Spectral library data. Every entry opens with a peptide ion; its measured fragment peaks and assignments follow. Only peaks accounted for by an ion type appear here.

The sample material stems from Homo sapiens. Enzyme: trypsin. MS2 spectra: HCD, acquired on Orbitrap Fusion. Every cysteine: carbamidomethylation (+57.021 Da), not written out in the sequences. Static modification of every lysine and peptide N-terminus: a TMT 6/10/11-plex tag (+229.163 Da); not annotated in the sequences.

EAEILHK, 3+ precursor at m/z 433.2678
559.292  100 "b3"
376.275  61 "y1"
513.335  56 "y2"
672.377  55 "b4"
257.171  46 "y2^2"
110.071  37 "immonium H"
230.170  22 "intact tag"
785.462  19 "b5"
430.250  15 "b2"
531.298  11 "a3"
626.420  11 "y3"
644.382  10 "a4"
359.213  7 "b1"
313.713  4 "y3^2"
102.055  3 "immonium E"
757.467  2 "a5"
495.323  2 "y2-H2O"
251.150  2 "internal-LH"
402.254  2 "a2"
331.217  2 "a1"
223.155  1 "internal-LH-CO"
359.249  1 "y1-NH3"
739.509  1 "y4"
Match probability: 0.99

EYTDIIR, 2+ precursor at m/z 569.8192
738.352  100 "b4"
230.170  59 "intact tag"
401.287  54 "y3"
175.119  51 "y1"
851.436  37 "b5"
780.425  14 "y6"
964.517  11 "b6"
359.213  10 "b1"
158.092  8 "y1-NH3"
271.177  8 "y2-NH3"
522.276  6 "b2"
136.076  5 "immonium Y"
331.218  5 "a1"
560.812  5 "precursor-H2O^2"
623.325  5 "b3"
112.087  4 "immonium R-NH3"
288.204  4 "y2"
Match probability: 0.99

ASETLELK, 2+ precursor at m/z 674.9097
230.170  100 "intact tag"
860.456  99 "b6"
1048.610  66 "y7"
376.276  59 "y1"
301.207  52 "b1"
489.360  51 "y2"
973.542  49 "b7"
618.331  45 "b4"
665.904  40 "precursor-H2O^2"
517.282  39 "b3"
618.403  35 "y3"
731.415  34 "b5"
832.536  33 "y5"
731.489  30 "y4"
273.212  24 "a1"
388.239  22 "b2"
961.578  18 "y6"
489.290  15 "a3"
590.335  8 "a4"
703.419  7 "a5"
945.542  7 "a7"
832.460  5 "a6"
713.408  5 "b5-H2O"
360.245  5 "a2"
600.392  5 "y3-H2O"
Match probability: 0.99

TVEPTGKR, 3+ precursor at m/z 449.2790
394.253  100 "y5^2"
559.330  88 "b3"
175.119  28 "y1"
230.170  23 "intact tag"
430.286  23 "b2"
572.373  16 "y3-NH3"
331.218  12 "b1"
531.335  11 "a3"
673.423  11 "y4-NH3"
508.307  11 "y7^2"
787.499  10 "y5"
443.276  9 "precursor-H2O^3"
385.740  9 "y5-NH3^2"
770.472  9 "y5-NH3"
112.087  5 "immonium R-NH3"
158.092  4 "y1-NH3"
102.055  4 "immonium E"
303.223  4 "a1"
458.774  4 "y6^2"
656.384  3 "b4"
295.202  3 "y3^2"
Match probability: 0.99

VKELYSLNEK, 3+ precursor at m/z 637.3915
230.170  100 "intact tag"
589.864  92 "b6^2"
619.362  81 "y3"
408.273  76 "b3^2"
819.480  75 "y5"
631.718  73 "precursor-NH3^3"
546.347  67 "b5^2"
464.815  66 "b4^2"
376.276  59 "y1"
982.541  44 "y6"
631.387  44 "precursor-H2O^3"
646.406  35 "b7^2"
703.425  33 "b8^2"
732.448  31 "y4"
505.318  29 "y2"
791.468  28 "y9^2"
768.449  19 "b9^2 isotope"
1095.628  19 "y7"
580.856  17 "b6-H2O^2"
767.947  16 "b9^2"
329.238  14 "b1"
301.244  13 "a1"
1091.688  13 "b5"
136.075  12 "immonium Y"
1178.718  11 "b6"
928.620  11 "b4"
Match probability: 0.99

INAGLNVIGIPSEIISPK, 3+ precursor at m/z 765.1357
1081.656  100 "b9"
473.328  95 "y2"
1099.656  88 "y8"
812.483  86 "b6"
560.360  74 "y3"
911.552  59 "b7"
376.275  57 "y1"
1194.741  47 "b10"
673.445  47 "y4"
230.170  28 "intact tag"
314.134  27 "internal-PSE"
427.219  25 "internal-IPSE"
698.437  21 "b5"
585.356  20 "b4"
1024.639  16 "b8"
786.530  16 "y5"
296.124  15 "internal-PSE-H2O"
1002.610  10 "y7"
1166.745  8 "a10"
1269.761  7 "y10"
Match probability: 0.99